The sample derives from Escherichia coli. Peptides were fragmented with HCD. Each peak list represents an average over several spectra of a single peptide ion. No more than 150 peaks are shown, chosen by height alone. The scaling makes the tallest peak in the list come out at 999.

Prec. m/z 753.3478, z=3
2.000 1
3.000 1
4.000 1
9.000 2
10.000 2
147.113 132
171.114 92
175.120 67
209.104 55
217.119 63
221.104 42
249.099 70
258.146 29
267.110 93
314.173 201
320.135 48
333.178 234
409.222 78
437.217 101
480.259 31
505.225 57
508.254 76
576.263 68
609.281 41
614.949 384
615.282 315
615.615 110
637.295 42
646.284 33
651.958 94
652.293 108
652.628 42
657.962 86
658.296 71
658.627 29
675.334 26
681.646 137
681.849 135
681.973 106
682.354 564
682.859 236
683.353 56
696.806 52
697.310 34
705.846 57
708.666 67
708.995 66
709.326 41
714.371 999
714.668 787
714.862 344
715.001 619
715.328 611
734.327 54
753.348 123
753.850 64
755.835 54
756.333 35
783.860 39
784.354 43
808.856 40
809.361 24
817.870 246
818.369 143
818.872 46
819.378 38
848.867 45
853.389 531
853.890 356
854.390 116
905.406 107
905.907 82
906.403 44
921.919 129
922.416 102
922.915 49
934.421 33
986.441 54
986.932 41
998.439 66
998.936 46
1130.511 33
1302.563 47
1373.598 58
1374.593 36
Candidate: VAEHAEIC(cam)GRC(cam)VSNVAGDGEK [very likely, 90%]
Elemental formula: C90H148N30O34S2 | Theoretical neutral mass: 2257.0216 Da | Intensity explained: 10% | Backbone bonds with an ion: 9 of 20 | From protein: Isoleucine--tRNA ligase (ileS, P00956) | Position in protein: 914-934 | Species: Escherichia coli
Interpreted peaks: 147.113 y1, 171.114 b2, 258.146 y2-H2O, 333.178 y3, 409.222 a4, 437.217 b4, 480.259 a5, 505.225 y5, 508.254 b5, 576.263 y6, 637.295 b6, 675.334 y7, 753.348 p 3+